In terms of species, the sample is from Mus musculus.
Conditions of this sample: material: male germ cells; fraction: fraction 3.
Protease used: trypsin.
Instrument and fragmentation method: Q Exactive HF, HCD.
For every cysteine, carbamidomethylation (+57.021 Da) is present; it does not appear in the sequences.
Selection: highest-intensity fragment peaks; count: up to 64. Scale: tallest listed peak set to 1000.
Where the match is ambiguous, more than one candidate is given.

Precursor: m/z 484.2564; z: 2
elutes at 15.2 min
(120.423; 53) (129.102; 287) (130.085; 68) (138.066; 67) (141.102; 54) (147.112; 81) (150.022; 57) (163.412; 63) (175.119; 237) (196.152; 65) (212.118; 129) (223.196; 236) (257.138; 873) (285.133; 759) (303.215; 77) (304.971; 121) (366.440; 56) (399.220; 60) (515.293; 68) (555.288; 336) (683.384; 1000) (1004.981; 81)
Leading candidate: HFPAPDRK
Est. probability: 0.98
PTMs: none
Elemental formula: C44H66N14O11
Calculated monoisotopic mass: 966.5035 Da
Precursor mass error: -5.5 ppm
Share of listed intensity explained: 67%
Backbone bonds with an ion: 4 of 7
Protein: Protein strawberry notch homolog 1 (Sbno1, Q689Z5)
Precursor neutral mass: 966.498 Da
Stretches of unproven order: H1-F2, P3-A4, P5-D6
Fragment ions: y1-H2O (129.102); y1-NH3 (130.085); y1 (147.112); a2 (257.138); b2 (285.133); y2 (303.215); y4 (515.293); y6 (683.384)